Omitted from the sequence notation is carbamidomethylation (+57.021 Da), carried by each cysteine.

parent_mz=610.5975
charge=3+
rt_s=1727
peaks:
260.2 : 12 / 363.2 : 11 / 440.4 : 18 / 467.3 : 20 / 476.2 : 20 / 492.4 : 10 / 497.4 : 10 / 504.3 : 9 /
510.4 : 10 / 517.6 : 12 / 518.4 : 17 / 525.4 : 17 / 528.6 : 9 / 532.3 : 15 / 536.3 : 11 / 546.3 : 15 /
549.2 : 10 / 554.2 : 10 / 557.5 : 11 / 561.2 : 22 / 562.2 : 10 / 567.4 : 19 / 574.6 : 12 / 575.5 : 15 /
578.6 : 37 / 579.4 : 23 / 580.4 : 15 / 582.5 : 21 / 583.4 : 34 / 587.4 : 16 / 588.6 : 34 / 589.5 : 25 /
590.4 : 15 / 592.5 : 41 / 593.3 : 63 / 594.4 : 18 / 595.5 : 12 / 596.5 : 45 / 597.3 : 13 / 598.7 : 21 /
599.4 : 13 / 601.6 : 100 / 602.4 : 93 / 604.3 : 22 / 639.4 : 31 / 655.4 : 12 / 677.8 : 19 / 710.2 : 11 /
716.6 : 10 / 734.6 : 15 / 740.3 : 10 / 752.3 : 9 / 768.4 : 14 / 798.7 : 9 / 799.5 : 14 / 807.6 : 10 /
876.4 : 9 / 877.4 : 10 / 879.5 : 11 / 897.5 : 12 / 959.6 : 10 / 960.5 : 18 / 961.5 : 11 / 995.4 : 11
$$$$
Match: KTDYM(+15.99)YDEEYLESK, probability 99%
Calculated monoisotopic mass: 1828.7713 Da
Precursor error: -0.4 ppm
Intensity explained: 19%
Bond coverage: 6 of 13
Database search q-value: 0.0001
Measured neutral mass: 1828.771 Da
Residues whose order the peaks leave open: K1-M5, Y6-D7, E12-K14
Identified fragments: 363.2 (y3); 467.3 (b7^2); 476.2 (y4); 588.6 (y9^2); 596.5 (b9^2); 639.4 (y5); 655.4 (b5); 677.8 (b10^2); 734.6 (b11^2 or y11-H2O^2); 768.4 (y6); 897.5 (y7)

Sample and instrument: Conditions of this sample: run type: standard; material: synthetic tryptic peptide pool. Acquisition: CID on Orbitrap Fusion ETD. Low-resolution MS/MS; allow 0.5 m/z on fragment masses. Sample: chemically synthesised peptides.